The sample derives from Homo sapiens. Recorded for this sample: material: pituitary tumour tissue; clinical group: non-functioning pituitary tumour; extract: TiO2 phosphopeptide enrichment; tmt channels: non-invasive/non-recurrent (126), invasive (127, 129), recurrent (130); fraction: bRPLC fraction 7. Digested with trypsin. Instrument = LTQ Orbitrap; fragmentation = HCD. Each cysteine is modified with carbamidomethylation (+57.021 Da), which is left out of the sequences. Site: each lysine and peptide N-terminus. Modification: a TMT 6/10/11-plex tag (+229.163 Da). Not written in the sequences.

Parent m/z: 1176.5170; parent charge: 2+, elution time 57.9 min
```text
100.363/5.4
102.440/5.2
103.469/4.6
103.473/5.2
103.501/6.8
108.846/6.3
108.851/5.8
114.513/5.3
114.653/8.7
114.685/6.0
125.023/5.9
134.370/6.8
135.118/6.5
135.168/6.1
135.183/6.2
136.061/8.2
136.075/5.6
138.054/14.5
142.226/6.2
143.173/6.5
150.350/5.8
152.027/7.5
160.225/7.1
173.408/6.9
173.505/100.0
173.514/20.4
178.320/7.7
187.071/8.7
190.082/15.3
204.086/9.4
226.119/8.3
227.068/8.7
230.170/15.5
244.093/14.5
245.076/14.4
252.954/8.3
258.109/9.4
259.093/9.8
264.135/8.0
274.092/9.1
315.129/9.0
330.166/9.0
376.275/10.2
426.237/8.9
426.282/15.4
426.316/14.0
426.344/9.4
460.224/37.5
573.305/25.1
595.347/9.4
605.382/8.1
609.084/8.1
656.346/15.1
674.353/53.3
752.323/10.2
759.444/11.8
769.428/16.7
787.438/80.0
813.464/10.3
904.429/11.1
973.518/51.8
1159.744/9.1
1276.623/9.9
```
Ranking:
1. DN[Deamidated]LTLWTSDQQDEEAGEGN	85%
Modified residues: deamidation on N2; Calculated mass: 2351.0240 Da; Error: -1.9 ppm; Explained intensity: 43%; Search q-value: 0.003; Source protein: 14-3-3 protein eta (YWHAH, Q04917); Species: Homo sapiens; Order not fixed by the main ion series: D1-N2, T7-D9, Q10-E17, G18-N19
Explained peaks: b5 at 787.438, b4 at 674.353, b6 at 973.518, b2 at 460.224, b3 at 573.305, b5-H2O at 769.428, cleaved tag at 230.170, y2 at 190.082, b4-H2O at 656.346, int(GEG) at 244.093, a5 at 759.444, b9 at 1276.623, int(EAG) at 258.109, int(N[Deamidated]LT) at 330.166, int(AGEG) at 315.129